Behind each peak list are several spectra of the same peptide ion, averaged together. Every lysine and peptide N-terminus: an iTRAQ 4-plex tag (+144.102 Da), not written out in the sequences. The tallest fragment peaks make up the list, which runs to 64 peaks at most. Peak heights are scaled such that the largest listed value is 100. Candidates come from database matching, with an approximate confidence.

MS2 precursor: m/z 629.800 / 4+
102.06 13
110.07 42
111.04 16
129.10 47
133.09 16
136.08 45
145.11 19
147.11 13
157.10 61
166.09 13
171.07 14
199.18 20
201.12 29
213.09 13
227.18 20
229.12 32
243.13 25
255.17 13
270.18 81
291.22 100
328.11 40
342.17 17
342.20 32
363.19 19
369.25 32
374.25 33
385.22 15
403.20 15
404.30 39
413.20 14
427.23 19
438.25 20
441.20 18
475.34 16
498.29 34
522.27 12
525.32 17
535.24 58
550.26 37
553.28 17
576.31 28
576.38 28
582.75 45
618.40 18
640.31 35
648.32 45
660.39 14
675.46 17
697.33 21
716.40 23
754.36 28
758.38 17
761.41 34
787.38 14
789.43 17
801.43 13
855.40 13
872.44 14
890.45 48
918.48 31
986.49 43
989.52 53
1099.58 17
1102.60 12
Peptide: EEFFGTPDDLISSFFSDM[Oxidation]K
Est. probability: 0.99
Formula: C109[13C]6H166N22[15N]2O37S
Monoisotopic mass: 2515.1708 Da
Matched intensity: 23%
Order not shown by the fragments: E1-E2, P7-F14
Peak annotations: 102.06 [immonium E] | 145.11 [cleaved tag] | 291.22 [y1] | 374.25 [y2-CH4SO] | 403.20 [b2] | 438.25 [y2] | 522.27 [a3] | 550.26 [b3] | 553.28 [y3] | 576.31 [y4-CH4SO] | 640.31 [y4] | 697.33 [b4] | 754.36 [b5] | 787.38 [y5] | 855.40 [b6]

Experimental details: Biological source: Plasmodium falciparum. The data were collected using HCD fragmentation.